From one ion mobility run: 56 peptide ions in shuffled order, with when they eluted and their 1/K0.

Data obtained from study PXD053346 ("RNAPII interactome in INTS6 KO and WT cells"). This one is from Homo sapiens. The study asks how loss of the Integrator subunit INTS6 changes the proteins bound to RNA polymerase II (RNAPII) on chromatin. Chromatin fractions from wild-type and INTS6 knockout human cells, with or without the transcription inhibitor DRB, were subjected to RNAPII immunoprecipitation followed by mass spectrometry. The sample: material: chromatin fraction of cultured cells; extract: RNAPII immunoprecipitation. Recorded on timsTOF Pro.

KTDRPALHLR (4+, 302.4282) RT 8.7 min; 1/K0 = 0.661
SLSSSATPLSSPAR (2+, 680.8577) RT 16.2 min; 1/K0 = 0.943
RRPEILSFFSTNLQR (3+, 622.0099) RT 31.2 min; 1/K0 = 0.857
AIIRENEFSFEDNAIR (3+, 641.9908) RT 26.8 min; 1/K0 = 0.905
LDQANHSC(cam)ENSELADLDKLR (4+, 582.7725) RT 22.1 min; 1/K0 = 0.839
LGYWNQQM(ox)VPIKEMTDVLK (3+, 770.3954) RT 34.3 min; 1/K0 = 0.980
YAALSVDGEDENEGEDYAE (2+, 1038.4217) RT 24.8 min; 1/K0 = 1.112
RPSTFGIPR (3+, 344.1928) RT 15.5 min; 1/K0 = 0.649
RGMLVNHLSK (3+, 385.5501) RT 10.2 min; 1/K0 = 0.713
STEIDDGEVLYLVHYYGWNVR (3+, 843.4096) RT 42.2 min; 1/K0 = 1.034
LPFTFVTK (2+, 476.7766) RT 30.4 min; 1/K0 = 0.802
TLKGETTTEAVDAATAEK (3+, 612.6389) RT 15.1 min; 1/K0 = 0.926
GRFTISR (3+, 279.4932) RT 10.9 min; 1/K0 = 0.654
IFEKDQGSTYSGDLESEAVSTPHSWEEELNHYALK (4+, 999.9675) RT 32.4 min; 1/K0 = 1.134
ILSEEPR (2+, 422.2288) RT 10.5 min; 1/K0 = 0.779
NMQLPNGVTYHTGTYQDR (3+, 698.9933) RT 20.8 min; 1/K0 = 0.854
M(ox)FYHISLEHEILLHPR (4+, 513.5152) RT 26.2 min; 1/K0 = 0.781
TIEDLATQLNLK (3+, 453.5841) RT 32.0 min; 1/K0 = 0.769
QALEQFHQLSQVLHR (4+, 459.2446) RT 26.4 min; 1/K0 = 0.733
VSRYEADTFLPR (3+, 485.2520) RT 21.4 min; 1/K0 = 0.809
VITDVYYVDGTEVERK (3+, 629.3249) RT 21.9 min; 1/K0 = 0.891
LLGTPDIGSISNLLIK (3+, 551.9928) RT 42.5 min; 1/K0 = 0.880
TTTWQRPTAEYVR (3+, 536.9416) RT 16.4 min; 1/K0 = 0.813
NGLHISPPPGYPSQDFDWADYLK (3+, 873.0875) RT 38.7 min; 1/K0 = 0.973
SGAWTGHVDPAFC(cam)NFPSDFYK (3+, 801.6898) RT 32.9 min; 1/K0 = 0.920
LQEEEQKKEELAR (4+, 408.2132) RT 7.5 min; 1/K0 = 0.723
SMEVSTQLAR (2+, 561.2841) RT 16.7 min; 1/K0 = 0.855
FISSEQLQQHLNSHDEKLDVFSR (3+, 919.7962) RT 25.9 min; 1/K0 = 1.050
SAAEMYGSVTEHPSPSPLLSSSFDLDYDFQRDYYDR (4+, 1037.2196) RT 37.0 min; 1/K0 = 1.007
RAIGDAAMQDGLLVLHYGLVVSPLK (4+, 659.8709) RT 42.3 min; 1/K0 = 0.874
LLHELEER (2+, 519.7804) RT 13.7 min; 1/K0 = 0.856
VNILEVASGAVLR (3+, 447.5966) RT 39.6 min; 1/K0 = 0.779
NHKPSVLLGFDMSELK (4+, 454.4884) RT 29.7 min; 1/K0 = 0.766
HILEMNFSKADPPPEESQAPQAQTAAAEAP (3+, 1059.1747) RT 25.2 min; 1/K0 = 1.022
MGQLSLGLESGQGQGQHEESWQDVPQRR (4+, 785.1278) RT 24.0 min; 1/K0 = 0.974
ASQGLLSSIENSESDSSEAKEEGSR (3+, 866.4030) RT 23.2 min; 1/K0 = 0.951
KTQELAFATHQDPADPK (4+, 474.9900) RT 14.3 min; 1/K0 = 0.789
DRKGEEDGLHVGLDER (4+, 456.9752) RT 14.2 min; 1/K0 = 0.775
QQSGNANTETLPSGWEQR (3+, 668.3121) RT 20.3 min; 1/K0 = 0.914
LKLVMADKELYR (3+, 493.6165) RT 20.8 min; 1/K0 = 0.777
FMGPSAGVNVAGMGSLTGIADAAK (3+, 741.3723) RT 36.2 min; 1/K0 = 0.999
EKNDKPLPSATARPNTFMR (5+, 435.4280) RT 14.3 min; 1/K0 = 0.777
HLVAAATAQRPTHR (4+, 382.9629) RT 6.8 min; 1/K0 = 0.694
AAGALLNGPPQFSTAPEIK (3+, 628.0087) RT 30.4 min; 1/K0 = 0.842
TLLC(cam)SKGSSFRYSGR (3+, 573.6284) RT 15.1 min; 1/K0 = 0.818
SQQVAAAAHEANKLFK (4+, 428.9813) RT 17.8 min; 1/K0 = 0.738
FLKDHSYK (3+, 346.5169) RT 7.3 min; 1/K0 = 0.688
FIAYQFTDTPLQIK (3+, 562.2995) RT 35.6 min; 1/K0 = 0.823
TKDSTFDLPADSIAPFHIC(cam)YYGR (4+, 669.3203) RT 33.8 min; 1/K0 = 0.904
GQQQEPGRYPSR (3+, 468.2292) RT 6.9 min; 1/K0 = 0.733
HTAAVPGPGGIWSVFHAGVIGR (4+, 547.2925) RT 34.7 min; 1/K0 = 0.824
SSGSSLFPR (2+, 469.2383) RT 18.3 min; 1/K0 = 0.795
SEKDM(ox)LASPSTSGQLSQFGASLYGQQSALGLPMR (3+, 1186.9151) RT 35.6 min; 1/K0 = 1.092
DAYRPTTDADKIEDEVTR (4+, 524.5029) RT 19.3 min; 1/K0 = 0.815
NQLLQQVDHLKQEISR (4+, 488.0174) RT 28.9 min; 1/K0 = 0.766
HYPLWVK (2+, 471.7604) RT 19.6 min; 1/K0 = 0.845